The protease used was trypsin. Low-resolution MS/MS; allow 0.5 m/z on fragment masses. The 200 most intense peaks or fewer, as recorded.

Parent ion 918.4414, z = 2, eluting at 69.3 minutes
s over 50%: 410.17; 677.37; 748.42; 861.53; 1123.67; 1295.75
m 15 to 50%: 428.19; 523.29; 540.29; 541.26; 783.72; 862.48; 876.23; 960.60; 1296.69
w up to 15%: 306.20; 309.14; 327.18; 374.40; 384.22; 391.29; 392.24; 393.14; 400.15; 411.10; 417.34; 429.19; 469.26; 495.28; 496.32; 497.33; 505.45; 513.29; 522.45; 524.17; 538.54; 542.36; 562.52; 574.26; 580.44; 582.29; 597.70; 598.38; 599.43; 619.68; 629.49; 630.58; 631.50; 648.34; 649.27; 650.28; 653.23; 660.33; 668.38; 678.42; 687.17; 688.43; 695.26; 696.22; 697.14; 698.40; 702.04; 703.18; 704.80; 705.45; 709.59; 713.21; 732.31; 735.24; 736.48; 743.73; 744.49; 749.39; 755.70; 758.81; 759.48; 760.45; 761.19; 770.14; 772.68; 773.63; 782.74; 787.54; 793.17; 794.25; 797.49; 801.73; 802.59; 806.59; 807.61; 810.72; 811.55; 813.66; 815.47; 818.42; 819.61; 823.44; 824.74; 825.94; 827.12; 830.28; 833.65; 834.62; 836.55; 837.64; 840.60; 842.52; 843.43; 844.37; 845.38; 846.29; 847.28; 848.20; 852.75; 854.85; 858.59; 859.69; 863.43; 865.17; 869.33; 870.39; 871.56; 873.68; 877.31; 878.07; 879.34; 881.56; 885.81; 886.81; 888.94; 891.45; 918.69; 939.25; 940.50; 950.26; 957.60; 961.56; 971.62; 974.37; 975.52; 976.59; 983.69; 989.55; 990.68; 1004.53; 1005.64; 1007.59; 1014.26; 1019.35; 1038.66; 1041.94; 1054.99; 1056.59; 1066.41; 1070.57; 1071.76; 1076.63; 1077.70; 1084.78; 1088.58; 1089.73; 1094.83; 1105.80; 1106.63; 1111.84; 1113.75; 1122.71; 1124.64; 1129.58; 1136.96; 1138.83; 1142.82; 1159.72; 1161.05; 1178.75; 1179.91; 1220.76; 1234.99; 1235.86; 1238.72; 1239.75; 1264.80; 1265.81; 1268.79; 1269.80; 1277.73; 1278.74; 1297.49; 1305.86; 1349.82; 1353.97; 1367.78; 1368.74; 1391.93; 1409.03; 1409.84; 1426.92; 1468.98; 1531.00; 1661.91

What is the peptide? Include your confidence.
{"(-17.03)-QSQTIGDYVLAHAYMR": "99%"}

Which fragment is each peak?
306.20 y2, 309.14 b3-H2O, 327.18 b3, 410.17 b4-H2O, 411.10 b4-H2O isotope, 428.19 b4, 429.19 b4 isotope, 469.26 y3, 513.29 a5, 523.29 b5-H2O or y4-NH3, 540.29 y4, 562.52 y9²⁺, 598.38 b6, 648.34 y11²⁺, 660.33 y5-NH3, 677.37 y5, 678.42 y5 isotope, 748.42 y6, 749.39 y6 isotope, 755.70 y13²⁺, 861.53 y7, 862.48 y7 isotope, 960.60 y8, 961.56 y8 isotope, 975.52 b9, 976.59 b9 isotope, 1070.57 b10-H2O, 1071.76 b10-H2O isotope, 1088.58 b10, 1089.73 b10 isotope, 1123.67 y9, 1124.64 y9 isotope, 1159.72 b11, 1238.72 y10, 1239.75 y10 isotope, 1295.75 y11, 1367.78 b13, 1368.74 b13 isotope, 1661.91 b15

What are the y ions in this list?
y2, y3, y4, y5, y6, y7, y8, y9, y10, y11 and y13.

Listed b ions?
b3, b4, b6, b9, b10, b11, b13 and b15.

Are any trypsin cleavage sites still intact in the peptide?
No missed cleavages.